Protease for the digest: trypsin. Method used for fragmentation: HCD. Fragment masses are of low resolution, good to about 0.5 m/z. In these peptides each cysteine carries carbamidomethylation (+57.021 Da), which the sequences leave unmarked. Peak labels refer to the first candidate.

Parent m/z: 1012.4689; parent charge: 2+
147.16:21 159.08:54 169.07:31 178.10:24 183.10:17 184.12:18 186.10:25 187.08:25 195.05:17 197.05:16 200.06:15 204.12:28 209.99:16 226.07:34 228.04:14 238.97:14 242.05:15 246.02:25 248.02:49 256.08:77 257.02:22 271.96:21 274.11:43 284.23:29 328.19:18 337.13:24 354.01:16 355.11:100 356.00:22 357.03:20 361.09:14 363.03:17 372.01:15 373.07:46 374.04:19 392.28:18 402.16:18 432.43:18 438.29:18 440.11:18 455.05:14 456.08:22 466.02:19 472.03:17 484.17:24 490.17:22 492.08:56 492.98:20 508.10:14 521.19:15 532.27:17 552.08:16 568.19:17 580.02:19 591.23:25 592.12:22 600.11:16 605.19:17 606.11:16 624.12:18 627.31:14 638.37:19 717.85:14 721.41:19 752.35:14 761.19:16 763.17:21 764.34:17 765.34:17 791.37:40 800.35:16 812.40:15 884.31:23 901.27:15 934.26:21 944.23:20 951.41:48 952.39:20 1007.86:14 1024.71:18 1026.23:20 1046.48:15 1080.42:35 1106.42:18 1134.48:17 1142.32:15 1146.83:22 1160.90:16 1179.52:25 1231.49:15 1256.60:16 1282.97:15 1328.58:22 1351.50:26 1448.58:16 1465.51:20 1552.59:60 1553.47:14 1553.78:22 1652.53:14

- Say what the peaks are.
  147.16 is y1 | 248.02 is y2 | 492.08 is y4 | 591.23 is y5 | 791.37 is y7 | 951.41 is y8 | 1080.42 is y9 | 1179.52 is y10 | 1351.50 is y12 | 1465.51 is y13 | 1552.59 is y14 | 274.11 is b2 | 373.07 is b3 | 1448.58 is y13-NH3 | 256.08 is b2-H2O | 355.11 is b3-H2O | 246.02 is a2 | 356.00 is b3-H2O 13C | 492.98 is y4 13C | 952.39 is y8 13C | 1553.47 is y14 13C

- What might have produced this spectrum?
  WSVVSNGDVECTVVDETK (prob. 99%)

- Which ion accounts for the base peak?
  Assignment for m/z 355.11: b3-H2O, i.e. the first 3 residues (WSV), charge 1+ after loss of water.

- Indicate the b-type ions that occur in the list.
  b2 and b3.

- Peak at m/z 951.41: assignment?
  The peak at m/z 951.41 is the ion y8, which here means the last 8 residues (CTVVDETK), charge 1+.

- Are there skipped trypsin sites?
  None were missed.